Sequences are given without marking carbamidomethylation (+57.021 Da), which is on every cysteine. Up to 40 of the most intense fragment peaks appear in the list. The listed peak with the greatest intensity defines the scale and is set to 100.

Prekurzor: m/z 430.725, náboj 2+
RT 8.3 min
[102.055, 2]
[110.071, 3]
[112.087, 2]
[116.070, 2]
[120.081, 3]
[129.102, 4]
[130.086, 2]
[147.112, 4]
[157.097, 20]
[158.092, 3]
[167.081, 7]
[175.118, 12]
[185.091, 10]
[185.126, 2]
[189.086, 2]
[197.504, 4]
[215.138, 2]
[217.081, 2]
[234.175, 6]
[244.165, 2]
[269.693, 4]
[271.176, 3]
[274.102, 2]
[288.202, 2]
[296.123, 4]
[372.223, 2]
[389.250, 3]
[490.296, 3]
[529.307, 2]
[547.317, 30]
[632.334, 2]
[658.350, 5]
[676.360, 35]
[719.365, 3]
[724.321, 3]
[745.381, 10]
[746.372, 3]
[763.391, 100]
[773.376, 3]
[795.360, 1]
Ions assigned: 175.12 = y1 | 288.20 = y2 | 389.25 = y3 | 490.30 = y4 | 547.32 = y5 | 676.36 = y6 | 763.39 = y7 | 185.09 = b2 | 158.09 = y1-NH3 | 271.18 = y2-NH3 | 372.22 = y3-NH3 | 529.31 = y5-H2O | 658.35 = y6-H2O | 745.38 = y7-H2O | 746.37 = y7-NH3 | 167.08 = b2-H2O | 296.12 = b3-H2O | 157.10 = a2 | 189.09 = internal SE-CO | 215.14 = internal TL | 217.08 = internal SE | 274.10 = internal SEG | 102.06 = imm. E | 112.09 = imm. R-NH3
Possible sequences:
1) PSEGTTLR (99%)
Mods: none | Monoisotopic mass: 859.4399 Da | Explained intensity: 85% | Taxon: Homo sapiens | Measured neutral mass: 859.435 Da | Order not shown by the fragments: none

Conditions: The biological material was derived from Homo sapiens. Digest: trypsin. Ion dissociation was performed by HCD.